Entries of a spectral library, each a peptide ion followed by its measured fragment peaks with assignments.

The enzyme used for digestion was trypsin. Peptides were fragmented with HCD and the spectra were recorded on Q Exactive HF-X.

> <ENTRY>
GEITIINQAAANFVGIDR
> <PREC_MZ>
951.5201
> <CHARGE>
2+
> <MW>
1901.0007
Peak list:
120.083 : 0.085 = F immonium
129.104 : 0.068
136.077 : 0.078
141.104 : 0.069
147.114 : 0.067
169.099 : 0.135
169.136 : 0.068
175.121 : 0.148 = y1
197.131 : 0.094
201.126 : 0.097
215.142 : 0.080
229.120 : 0.067
233.135 : 0.168
246.159 : 0.398
252.138 : 0.094
261.130 : 0.118
270.148 : 0.064
290.150 : 0.067 = y2
294.186 : 0.056
300.160 : 0.084 = b3
300.920 : 0.050
304.099 : 0.063
344.148 : 0.167
383.198 : 0.228 = b4-H2O
401.208 : 0.147 = b4
424.195 : 0.110
460.257 : 0.174 = y4
496.283 : 0.214 = b5-H2O
507.233 : 0.073
514.294 : 0.098 = b5
536.327 : 0.051
559.327 : 0.058 = y5
706.408 : 0.061
722.395 : 0.083
722.891 : 0.139
805.777 : 0.050
820.444 : 0.084 = y7
837.797 : 0.641
838.128 : 1.000
838.460 : 0.642
838.788 : 0.156
891.478 : 0.157 = y8
940.513 : 0.054
948.525 : 0.158
962.519 : 0.265 = y9
1033.556 : 0.211 = y10
1062.565 : 0.082
1063.574 : 0.131
1081.082 : 0.051
1109.602 : 0.065
1133.620 : 0.125
1161.615 : 0.128 = y11
1176.654 : 0.071
1207.663 : 0.061
1256.191 : 0.159
1257.661 : 0.068
1275.661 : 0.306 = y12
1277.703 : 0.156
1371.663 : 0.058
1372.652 : 0.068
1376.776 : 0.055
1388.745 : 0.284 = y13
1443.785 : 0.064
1444.783 : 0.098
$$$$
Match confidence: high